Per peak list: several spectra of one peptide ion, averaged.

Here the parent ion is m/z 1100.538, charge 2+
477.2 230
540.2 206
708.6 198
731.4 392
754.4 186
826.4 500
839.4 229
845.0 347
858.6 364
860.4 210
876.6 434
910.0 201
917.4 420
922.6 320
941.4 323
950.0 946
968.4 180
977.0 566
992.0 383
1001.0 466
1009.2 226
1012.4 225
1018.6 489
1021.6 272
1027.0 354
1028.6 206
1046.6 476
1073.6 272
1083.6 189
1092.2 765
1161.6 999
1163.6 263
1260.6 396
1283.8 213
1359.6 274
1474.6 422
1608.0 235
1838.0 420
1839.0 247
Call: TVTPLTLDVVDESVHVMDTE (0.99)
Calculated mass: 2199.0617 Da
Explained intensity: 47%
Bond coverage: 10 of 19
Residues whose order the peaks leave open: T1-T3, P4-L5, T6-L7, S13-V14, H15-T19
Peaks accounted for: 731.4 [y6]; 917.4 [y8]; 1046.6 [y9]; 1161.6 [y10]; 1260.6 [y11]; 1359.6 [y12]; 1474.6 [y13]; 845.0 [y15^2]; 950.0 [y17^2]; 1283.8 [b12]; 1027.0 [b19^2]; 477.2 [y4-18]; 1028.6 [y9-18]; 708.6 [b7-18]; 922.6 [b9-18]; 1021.6 [b10-18]; 910.0 [b17-18^2]

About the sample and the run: Origin (species): Danio rerio. Method used for fragmentation: CID. Fragment masses are of low resolution, good to about 0.5 m/z.